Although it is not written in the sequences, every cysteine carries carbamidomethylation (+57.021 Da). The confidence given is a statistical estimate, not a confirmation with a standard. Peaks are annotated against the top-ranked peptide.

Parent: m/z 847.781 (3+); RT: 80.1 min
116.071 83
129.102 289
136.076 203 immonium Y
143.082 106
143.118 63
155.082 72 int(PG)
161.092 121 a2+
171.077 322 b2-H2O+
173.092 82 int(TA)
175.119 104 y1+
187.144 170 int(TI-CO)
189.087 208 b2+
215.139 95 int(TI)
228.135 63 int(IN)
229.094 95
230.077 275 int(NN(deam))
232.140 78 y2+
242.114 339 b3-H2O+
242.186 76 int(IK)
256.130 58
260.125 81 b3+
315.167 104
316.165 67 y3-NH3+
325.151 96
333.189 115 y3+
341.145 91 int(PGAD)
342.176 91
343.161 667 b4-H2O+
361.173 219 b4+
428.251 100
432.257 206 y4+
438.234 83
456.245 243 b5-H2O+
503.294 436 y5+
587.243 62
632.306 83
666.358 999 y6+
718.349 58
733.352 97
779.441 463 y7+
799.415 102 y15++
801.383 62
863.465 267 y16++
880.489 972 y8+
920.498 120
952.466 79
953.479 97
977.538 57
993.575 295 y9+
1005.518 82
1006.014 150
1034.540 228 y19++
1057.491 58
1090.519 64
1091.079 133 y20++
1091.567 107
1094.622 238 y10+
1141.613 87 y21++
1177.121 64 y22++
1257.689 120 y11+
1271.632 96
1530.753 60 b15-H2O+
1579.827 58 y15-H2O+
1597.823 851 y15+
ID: STATINN(deam)IKPGADYTITLYAVTGR - tentative, 45%; or STATIN(deam)NIKPGADYTITLYAVTGR - tentative, 40%
Neutral mass: 2540.321 Da

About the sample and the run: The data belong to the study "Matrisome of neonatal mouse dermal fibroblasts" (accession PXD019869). The sample was obtained from Mus musculus. The study compares the protein composition of extracellular matrices deposited in vitro by neonatal mouse dermal fibroblasts from wild-type, Spag17 heterozygous and Spag17 knockout mice. Cell-derived matrices were decellularized and analysed by label-free LC-MS/MS proteomics. The sample: material: extracellular matrix deposited by neonatal dermal fibroblasts; genotype: Spag17 heterozygous; extract: decellularized matrix, urea solubilized, deglycosylated, Lys-C/trypsin digest. Proteolysis was carried out with trypsin. Mass spectrometer: LTQ Orbitrap Velos.